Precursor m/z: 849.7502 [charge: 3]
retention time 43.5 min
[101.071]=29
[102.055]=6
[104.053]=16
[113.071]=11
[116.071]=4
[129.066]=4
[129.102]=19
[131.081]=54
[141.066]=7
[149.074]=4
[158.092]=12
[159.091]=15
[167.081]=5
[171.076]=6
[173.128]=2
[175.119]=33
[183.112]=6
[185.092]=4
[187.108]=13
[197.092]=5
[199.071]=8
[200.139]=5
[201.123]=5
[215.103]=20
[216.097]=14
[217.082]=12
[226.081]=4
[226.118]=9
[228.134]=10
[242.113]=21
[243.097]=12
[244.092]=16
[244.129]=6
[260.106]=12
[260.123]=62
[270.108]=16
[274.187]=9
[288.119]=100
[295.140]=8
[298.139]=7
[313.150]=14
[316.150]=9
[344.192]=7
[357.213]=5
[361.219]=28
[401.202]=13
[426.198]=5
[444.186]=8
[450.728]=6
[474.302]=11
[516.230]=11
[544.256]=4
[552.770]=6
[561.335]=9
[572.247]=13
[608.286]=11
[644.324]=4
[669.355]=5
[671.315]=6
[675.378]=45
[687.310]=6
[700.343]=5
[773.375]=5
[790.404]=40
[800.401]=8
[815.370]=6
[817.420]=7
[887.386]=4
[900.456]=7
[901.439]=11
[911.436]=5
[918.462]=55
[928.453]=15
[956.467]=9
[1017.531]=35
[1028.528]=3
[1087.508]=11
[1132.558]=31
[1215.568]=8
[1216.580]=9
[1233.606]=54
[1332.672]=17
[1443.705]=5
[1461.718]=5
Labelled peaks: 101.071: imm(Q); 102.055: imm(E); 104.053: imm(M); 131.081: a1; 158.092: y1-NH3; 167.081: internal-PS-H2O; 173.128: internal-VT-CO; 175.119: y1; 183.112: internal-VT-H2O; 185.092: internal-PS; 187.108: internal-SV; 199.071: internal-TD-H2O; 200.139: internal-QV-CO; 201.123: internal-VT; 215.103: internal-DV; 216.097: internal-SQ; 217.082: internal-TD; 228.134: internal-QV; 244.092: internal-QD; 244.129: internal-DK; 260.106: internal-QM; 260.123: a2; 270.108: b2-H2O; 274.187: y2; 288.119: b2; 295.140: internal-PSQ-H2O; 298.139: internal-VTD-H2O; 313.150: internal-PSQ; 316.150: internal-VTD; 344.192: y3-NH3; 357.213: internal-IDK; 361.219: y3; 401.202: b3; 450.728: y8-H2O 2+; 474.302: y4; 516.230: b4; 544.256: b9 2+; 561.335: y5; 572.247: internal-PSQMQ; 608.286: b10 2+; 644.324: b5; 671.315: internal-PSQMQV; 675.378: y6; 773.375: y7-NH3; 790.404: y7; 900.456: y8-H2O; 901.439: y8-NH3; 918.462: y8; 956.467: b8; 1017.531: y9; 1087.508: b9; 1132.558: y10; 1215.568: b10; 1216.580: y11-NH3; 1233.606: y11; 1332.672: y12; 1443.705: y13-NH3
Peptide candidates: {"(cam)-TEIDKPSQMQVTDVQDNSISVR": "70%", "TE(cam)IDKPSQMQVTDVQDNSISVR": "5%"}
The site of the modification is ambiguous.
Precursor neutral mass: 2546.229 Da

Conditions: Organism(s): Mus musculus. The peptides come from proteins digested with trypsin. The spectra were recorded on Q Exactive.